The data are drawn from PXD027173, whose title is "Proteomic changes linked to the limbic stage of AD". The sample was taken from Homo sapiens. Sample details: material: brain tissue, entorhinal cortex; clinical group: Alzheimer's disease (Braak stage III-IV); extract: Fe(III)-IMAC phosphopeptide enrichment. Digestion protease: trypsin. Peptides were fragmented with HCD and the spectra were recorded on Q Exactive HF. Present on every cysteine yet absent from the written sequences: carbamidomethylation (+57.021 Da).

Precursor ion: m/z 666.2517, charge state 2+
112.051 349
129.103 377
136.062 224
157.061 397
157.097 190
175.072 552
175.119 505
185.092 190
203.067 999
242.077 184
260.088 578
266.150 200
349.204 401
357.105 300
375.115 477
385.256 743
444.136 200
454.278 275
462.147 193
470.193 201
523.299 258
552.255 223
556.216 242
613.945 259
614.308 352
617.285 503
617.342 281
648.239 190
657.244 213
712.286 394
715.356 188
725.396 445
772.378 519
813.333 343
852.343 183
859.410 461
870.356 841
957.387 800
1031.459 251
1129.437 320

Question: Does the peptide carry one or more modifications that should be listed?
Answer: Yes, modified as follows: phosphorylation on S9.

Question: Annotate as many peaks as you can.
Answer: 175.119 = y1 +R, 385.256 = y3 +PL, 552.255 = y4 +S[Phospho], 712.286 = y5 +C, 813.333 = y6 +T, 870.356 = y7 +G, 957.387 = y8 +S, 1129.437 = y10 +GD, 203.067 = b2 +SD, 260.088 = b3 +G, 375.115 = b4 +D, 462.147 = b5 +S, 454.278 = y4-98, 614.308 = y5-98, 715.356 = y6-98, 772.378 = y7-98, 852.343 = y7-18, 859.410 = y8-98, 470.193 = y8-18^2+, 1031.459 = y10-98, 556.216 = y10-18^2+, 242.077 = b3-18, 357.105 = b4-18, 444.136 = b5-18, 175.072 = a2, 657.244 = prec-18^2+

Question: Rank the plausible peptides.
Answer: SDGDSGTCS[Phospho]PLR (99%)

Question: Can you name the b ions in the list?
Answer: b2, b3, b4 and b5.